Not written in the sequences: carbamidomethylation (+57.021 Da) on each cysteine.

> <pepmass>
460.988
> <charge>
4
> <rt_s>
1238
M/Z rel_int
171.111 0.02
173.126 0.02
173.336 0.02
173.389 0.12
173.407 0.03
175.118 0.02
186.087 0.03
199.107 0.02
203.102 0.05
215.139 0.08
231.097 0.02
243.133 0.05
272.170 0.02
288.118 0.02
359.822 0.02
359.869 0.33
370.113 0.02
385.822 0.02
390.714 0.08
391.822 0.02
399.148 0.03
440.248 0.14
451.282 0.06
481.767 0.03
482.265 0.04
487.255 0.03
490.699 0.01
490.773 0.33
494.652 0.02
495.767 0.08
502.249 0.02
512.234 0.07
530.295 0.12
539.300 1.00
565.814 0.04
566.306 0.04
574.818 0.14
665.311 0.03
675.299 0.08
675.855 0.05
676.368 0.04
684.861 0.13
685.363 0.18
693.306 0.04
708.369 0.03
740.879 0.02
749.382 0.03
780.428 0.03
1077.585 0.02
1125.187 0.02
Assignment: LETEGYAPTVSHQRPR [very strong, 99%]
Molecular formula: C79H125N25O26; Calculated monoisotopic mass: 1839.9228 Da; Matched intensity: 85%; Backbone bonds with an ion: 10 of 15; Protein: Bifunctional (P)ppGpp synthase/hydrolase RelA (relA, A0A0D8FXI1); Taxon: Ferrimicrobium acidiphilum; Stretches of unproven order: L1-E2, G5-Y6, S11-R14
Fragment assignments: 171.11: int PT-CO, 175.12: y1, 199.11: int PT, 203.10: int ET-CO, 215.14: a2, 231.10: int ET, 243.13: b2, 272.17: y2, 288.12: int TEG, 359.87: y9+++, 390.71: y6++, 440.25: y7++, 481.77: y8-H2O++, 482.27: y8-NH3++, 490.77: y8++, 512.23: b5-H2O, 530.30: y9-H2O++, 539.30: y9++, 565.81: y10-H2O++, 566.31: y10-NH3++, 574.82: y10++, 665.31: a6, 675.30: b6-H2O, 675.86: y12-H2O++, 676.37: y5-NH3, 684.86: y12++, 685.36: y12++ isotope, 693.31: b6, 740.88: y13-NH3++, 749.38: y13++, 780.43: y6, 1077.59: y9

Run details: The specimen is from Ferrimicrobium acidiphilum DSM 19497. Experimental condition: run type: fraction series; strain: DSM 19497; material: cells; fraction: basic reverse phase fraction 06. Protease: trypsin. Run on Orbitrap Fusion, fragmented with HCD.